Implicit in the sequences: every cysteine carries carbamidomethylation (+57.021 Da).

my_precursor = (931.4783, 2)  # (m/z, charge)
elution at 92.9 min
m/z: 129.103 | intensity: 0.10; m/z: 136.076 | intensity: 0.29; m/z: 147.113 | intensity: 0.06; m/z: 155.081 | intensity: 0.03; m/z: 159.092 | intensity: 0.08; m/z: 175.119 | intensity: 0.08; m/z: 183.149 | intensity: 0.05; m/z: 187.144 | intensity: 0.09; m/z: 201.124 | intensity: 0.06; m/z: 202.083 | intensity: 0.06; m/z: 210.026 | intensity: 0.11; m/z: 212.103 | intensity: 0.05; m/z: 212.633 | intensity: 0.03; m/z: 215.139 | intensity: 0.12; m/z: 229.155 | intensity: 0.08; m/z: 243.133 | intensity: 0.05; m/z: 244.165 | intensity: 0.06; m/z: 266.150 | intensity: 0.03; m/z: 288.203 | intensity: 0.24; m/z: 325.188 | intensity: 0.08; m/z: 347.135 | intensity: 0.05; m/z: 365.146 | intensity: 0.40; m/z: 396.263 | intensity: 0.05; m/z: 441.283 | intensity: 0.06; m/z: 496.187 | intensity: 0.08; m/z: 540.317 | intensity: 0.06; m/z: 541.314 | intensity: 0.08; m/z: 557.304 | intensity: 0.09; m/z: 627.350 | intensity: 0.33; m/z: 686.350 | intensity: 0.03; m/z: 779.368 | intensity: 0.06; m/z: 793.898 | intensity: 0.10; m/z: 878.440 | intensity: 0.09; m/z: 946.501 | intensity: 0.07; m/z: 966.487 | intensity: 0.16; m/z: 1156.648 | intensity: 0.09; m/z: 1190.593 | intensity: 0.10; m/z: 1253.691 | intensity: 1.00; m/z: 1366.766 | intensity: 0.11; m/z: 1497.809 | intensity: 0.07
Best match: NSYMLPPLFLEPGDLR
Probability: 0.99
Mods: none
Formula: C86H132N20O24S
Calculated monoisotopic mass: 1860.9444 Da
Bond coverage: 10 of 15
Source protein: Cytochrome c oxidase subunit 2 (MT-CO2, P00403)
Species: Homo sapiens
Measured neutral mass: 1860.942 Da
Order not shown by the fragments: N1-S2, P7-L8, F9-L10, P12-D14
Peaks accounted for:
* 136.076 = Y immonium
* 155.081 = internal PG
* 175.119 = y1
* 202.083 = b2
* 215.139 = internal LE-CO
* 243.133 = internal LE
* 288.203 = y2
* 347.135 = b3-H2O
* 365.146 = b3
* 496.187 = b4
* 557.304 = y5
* 627.350 = y11^2
* 686.350 = y6
* 946.501 = y8
* 1156.648 = y10
* 1253.691 = y11
* 1366.766 = y12
* 1497.809 = y13

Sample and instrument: The biological material was derived from Homo sapiens. Sample conditions: material: lung tissue; clinical group: lung adenocarcinoma tumor; method: nanoLC-MS/MS, Q Exactive Plus, data-dependent, label-free. The method of fragmentation was HCD.